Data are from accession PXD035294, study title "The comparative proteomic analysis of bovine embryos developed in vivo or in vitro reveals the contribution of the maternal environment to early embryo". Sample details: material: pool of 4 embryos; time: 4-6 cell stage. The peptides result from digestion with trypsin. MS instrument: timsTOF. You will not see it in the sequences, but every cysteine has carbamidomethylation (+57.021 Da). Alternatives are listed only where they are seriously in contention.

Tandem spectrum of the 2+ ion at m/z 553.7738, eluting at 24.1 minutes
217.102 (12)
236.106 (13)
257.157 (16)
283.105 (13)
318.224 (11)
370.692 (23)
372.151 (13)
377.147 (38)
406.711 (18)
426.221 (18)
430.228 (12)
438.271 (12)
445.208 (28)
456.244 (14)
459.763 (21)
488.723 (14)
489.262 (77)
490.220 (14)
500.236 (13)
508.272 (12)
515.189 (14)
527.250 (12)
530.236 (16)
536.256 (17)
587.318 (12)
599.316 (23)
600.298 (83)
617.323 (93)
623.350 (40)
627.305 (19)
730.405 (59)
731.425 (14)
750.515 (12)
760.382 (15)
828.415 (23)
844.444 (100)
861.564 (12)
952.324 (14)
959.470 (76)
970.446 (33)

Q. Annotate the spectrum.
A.
- y5, 489.262
- y6 +Q, 617.323
- y7 +I, 730.405
- y8 +N, 844.444
- y9 +D, 959.470
- b3 +FDN, 377.147
- b4 +I, 490.220
- y6-H2O, 599.316
- y6-NH3, 600.298
- internal QGDA, 372.151

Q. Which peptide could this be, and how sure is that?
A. FDNIQGDAVK
Conf.: very strong

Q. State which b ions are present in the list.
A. b3 and b4.

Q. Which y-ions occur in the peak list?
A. y5, y6, y7, y8 and y9.

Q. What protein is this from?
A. Trafficking protein particle complex subunit 12 (TRAPPC12, A6QLC8), residues 399 to 408.

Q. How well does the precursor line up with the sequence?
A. theoretical_mz=553.7775; error=-6.6 ppm.